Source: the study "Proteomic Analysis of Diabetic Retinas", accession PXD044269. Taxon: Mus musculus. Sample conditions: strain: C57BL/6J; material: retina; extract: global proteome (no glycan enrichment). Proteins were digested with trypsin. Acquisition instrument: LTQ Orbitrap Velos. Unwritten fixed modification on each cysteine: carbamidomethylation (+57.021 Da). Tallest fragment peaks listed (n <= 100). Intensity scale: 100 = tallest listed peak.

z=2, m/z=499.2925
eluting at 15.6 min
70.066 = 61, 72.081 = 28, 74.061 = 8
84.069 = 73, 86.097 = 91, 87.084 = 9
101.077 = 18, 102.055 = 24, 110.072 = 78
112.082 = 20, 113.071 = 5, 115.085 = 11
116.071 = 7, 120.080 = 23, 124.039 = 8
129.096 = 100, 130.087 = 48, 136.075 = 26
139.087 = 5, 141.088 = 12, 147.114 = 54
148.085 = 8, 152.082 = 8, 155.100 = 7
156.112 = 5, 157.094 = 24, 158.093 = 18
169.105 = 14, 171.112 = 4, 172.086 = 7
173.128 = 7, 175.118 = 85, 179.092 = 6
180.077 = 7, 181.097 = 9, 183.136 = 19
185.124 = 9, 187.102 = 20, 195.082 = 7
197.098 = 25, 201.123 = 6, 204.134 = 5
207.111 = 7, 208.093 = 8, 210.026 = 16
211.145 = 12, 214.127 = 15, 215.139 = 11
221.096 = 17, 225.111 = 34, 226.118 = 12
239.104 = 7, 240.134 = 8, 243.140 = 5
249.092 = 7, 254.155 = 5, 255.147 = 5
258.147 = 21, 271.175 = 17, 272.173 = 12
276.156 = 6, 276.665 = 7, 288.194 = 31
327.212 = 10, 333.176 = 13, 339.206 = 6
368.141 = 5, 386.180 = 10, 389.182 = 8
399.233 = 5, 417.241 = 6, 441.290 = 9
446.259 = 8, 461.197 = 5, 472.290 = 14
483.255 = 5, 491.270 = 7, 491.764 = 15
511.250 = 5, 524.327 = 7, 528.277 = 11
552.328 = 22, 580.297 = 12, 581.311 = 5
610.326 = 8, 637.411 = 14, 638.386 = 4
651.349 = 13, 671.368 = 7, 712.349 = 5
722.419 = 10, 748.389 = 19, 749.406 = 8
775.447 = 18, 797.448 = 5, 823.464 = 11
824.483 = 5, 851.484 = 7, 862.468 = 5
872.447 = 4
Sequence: GRLPQLGEK (confidence 0.99)
PTMs: none | Share of listed intensity explained: 26% | Bond coverage: 6 of 8 | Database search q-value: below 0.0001 | Organism: Mus musculus | Neutral mass: 996.570 Da | Order taken from the database: G1-R2, P4-Q5
Ions assigned: Imm-P at 70.07, Imm-L/I at 86.10, Imm-E at 102.06, y1-NH3 at 130.09, y1 at 147.11, b2 at 214.13, y2-H2O at 258.15, y2 at 276.16, b5^2 at 276.67, b3 at 327.21, y3 at 333.18, b8-H2O^2 at 417.24, y4 at 446.26, a5 at 524.33, b5 at 552.33, y6 at 671.37, b7 at 722.42, b8 at 851.48